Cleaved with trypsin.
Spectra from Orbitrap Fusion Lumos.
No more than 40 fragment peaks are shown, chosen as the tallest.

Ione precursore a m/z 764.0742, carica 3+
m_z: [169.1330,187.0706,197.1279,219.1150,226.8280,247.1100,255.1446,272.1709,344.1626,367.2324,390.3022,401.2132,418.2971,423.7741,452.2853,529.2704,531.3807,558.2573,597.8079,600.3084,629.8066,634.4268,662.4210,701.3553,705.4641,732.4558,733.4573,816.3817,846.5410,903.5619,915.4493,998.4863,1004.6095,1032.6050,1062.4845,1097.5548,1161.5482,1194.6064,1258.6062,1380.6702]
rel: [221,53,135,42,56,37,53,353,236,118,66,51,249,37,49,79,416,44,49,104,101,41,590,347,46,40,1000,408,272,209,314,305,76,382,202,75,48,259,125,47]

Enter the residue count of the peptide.
The peptide has 18 residues.

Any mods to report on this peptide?
Yes, the peptide has a TMTpro tag on the N-terminus and oxidation on M10.

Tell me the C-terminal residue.
Arginine (R)

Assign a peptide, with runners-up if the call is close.
(+304.21)-LLMAIGEPVM(+15.99)VDTAQEPR (prob. 0.99)

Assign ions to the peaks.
{"272.1709": "y(2) +PR", "401.2132": "y(3) +E", "529.2704": "y(4) +Q", "600.3084": "y(5) +A", "701.3553": "y(6) +T", "816.3817": "y(7) +D", "915.4493": "y(8) +V", "1062.4845": "y(9) +M(+15.99)", "1161.5482": "y(10) +V", "1258.6062": "y(11) +P", "629.8066": "y(11)^2", "418.2971": "b(1) +(+304.21)-L", "531.3807": "b(2) +L", "662.4210": "b(3) +M", "733.4573": "b(4) +A", "846.5410": "b(5) +I", "903.5619": "b(6) +G", "1032.6050": "b(7) +E", "255.1446": "y(2)-NH3", "998.4863": "y(9)-CH4SO", "1097.5548": "y(10)-CH4SO", "1194.6064": "y(11)-CH4SO", "597.8079": "y(11)-CH4SO^2", "1380.6702": "y(13)-CH4SO", "390.3022": "a(1)", "634.4268": "a(3)", "705.4641": "a(4)", "1004.6095": "a(7)", "169.1330": "internal PV-CO", "187.0706": "internal GE", "197.1279": "internal PV", "219.1150": "internal VM(+15.99)-CO", "247.1100": "internal VM(+15.99)", "344.1626": "internal PVM(+15.99)", "558.2573": "internal PVM(+15.99)VD"}

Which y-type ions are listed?
y2, y3, y4, y5, y6, y7, y8, y9, y10 and y11.